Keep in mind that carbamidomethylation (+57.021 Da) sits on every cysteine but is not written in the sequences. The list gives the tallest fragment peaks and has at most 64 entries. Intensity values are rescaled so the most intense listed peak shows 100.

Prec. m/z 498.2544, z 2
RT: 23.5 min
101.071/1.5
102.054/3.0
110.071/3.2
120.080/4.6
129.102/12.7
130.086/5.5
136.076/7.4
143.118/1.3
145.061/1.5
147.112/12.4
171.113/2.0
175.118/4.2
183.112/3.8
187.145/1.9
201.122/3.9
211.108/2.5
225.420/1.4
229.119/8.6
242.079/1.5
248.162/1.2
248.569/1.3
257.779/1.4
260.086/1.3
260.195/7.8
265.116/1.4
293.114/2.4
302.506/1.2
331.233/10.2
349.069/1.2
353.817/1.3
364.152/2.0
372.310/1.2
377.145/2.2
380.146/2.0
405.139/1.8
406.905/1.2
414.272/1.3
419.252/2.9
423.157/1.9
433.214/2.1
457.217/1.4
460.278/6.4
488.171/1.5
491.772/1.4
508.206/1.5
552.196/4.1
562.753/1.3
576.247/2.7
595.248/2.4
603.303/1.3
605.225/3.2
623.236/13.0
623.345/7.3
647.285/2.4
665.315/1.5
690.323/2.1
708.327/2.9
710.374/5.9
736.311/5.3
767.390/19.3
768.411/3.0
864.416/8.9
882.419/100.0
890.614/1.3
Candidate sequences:
1. LN[Deamidated]GSYEALK (prob. 0.99)
Elemental formula: C44H70N10O16
Mass error: -2.9 ppm
Matched intensity: 72%
Protein: Calpain-9 (CAPN9, O14815)
Location: 180-188
Taxon: Homo sapiens
Ion assignments: 882.419: y8 | 767.390: y7 | 129.102: y1-18 | 147.112: y1 | 331.233: y3 | 864.416: y8-18 | 229.119: b2 | 260.195: y2 | 136.076: Imm-Y | 623.345: y5 | 460.278: y4 | 710.374: y6 | 130.086: y1-17 | 736.311: b7 | 201.122: a2 | 102.054: Imm-E | 211.108: b2-18 | 293.114: int YE | 364.152: int YEA | 380.146: int SYE | 145.061: int GS | 265.116: int YE-28 | 260.086: int N[Deamidated]GS

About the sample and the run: The sample was prepared from Homo sapiens. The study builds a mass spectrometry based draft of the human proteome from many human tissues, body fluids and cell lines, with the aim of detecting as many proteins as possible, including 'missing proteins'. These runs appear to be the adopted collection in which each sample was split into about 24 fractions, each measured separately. Digested with trypsin. Spectra were acquired by HCD fragmentation.